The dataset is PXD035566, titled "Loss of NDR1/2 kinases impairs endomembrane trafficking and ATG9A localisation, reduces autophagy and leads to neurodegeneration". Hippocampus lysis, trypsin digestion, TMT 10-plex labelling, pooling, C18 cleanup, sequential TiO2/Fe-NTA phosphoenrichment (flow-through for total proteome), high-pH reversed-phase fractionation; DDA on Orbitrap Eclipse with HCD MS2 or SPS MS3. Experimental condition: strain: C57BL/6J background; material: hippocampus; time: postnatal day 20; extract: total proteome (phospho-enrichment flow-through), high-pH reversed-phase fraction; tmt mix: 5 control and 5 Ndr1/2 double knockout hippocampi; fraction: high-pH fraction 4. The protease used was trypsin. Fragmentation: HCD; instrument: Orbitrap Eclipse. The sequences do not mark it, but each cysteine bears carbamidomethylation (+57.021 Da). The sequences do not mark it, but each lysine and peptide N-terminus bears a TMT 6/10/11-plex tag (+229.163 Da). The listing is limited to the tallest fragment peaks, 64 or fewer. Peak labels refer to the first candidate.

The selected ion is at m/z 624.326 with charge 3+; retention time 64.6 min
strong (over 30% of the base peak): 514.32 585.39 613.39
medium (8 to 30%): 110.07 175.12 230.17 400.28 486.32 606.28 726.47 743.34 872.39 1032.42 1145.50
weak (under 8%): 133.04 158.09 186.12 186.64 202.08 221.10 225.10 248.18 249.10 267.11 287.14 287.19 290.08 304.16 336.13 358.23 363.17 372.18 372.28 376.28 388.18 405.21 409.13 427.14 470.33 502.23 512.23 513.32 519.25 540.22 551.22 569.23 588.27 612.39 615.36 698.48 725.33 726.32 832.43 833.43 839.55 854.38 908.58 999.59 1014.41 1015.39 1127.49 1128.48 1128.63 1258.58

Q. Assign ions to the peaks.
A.
| m/z | ion |
|---|---|
| 175.12 | y1 +R |
| 304.16 | y2 +E |
| 405.21 | y3 +T |
| 519.25 | y4 +N |
| 606.28 | y5 +S |
| 743.34 | y6 +H |
| 372.18 | y6++ |
| 872.39 | y7 +E |
| 1032.42 | y8 +C |
| 1145.50 | y9 +L |
| 1258.58 | y10 +I |
| 287.19 | b1 +G |
| 400.28 | b2 +I |
| 514.32 | b3 +N |
| 613.39 | b4 +V |
| 726.47 | b5 +I |
| 839.55 | b6 +L |
| 999.59 | b7 +C |
| 1128.63 | b8 +E |
| 158.09 | y1-NH3 |
| 287.14 | y2-NH3 |
| 388.18 | y3-NH3 |
| 502.23 | y4-NH3 |
| 588.27 | y5-H2O |
| 725.33 | y6-H2O |
| 726.32 | y6-NH3 |
| 363.17 | y6-H2O++ |
| 854.38 | y7-H2O |
| 1014.41 | y8-H2O |
| 1015.39 | y8-NH3 |
| 1127.49 | y9-H2O |
| 1128.48 | y9-NH3 |
| 372.28 | a2 |
| 486.32 | a3 |
| 585.39 | a4 |
| 698.48 | a5 |
| 202.08 | internal-SN |
| 225.10 | internal-HS |
| 249.10 | internal-EH-H2O |
| 267.11 | internal-EH |
| 290.08 | internal-CE |
| 409.13 | internal-CEH-H2O |
| 427.14 | internal-CEH |
| 540.22 | internal-LCEH |
| 110.07 | Imm-H |
| 133.04 | Imm-C(cam) |
| 230.17 | cleaved tag |

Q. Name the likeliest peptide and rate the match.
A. GINVILCEHSNTER (confidence 0.99)

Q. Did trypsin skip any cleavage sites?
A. It has none.

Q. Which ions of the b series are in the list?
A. b1, b2, b3, b4, b5, b6, b7 and b8.

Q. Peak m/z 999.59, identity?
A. What appears at m/z 999.59 is b7, namely the first 7 residues (GINVILC), charge 1+.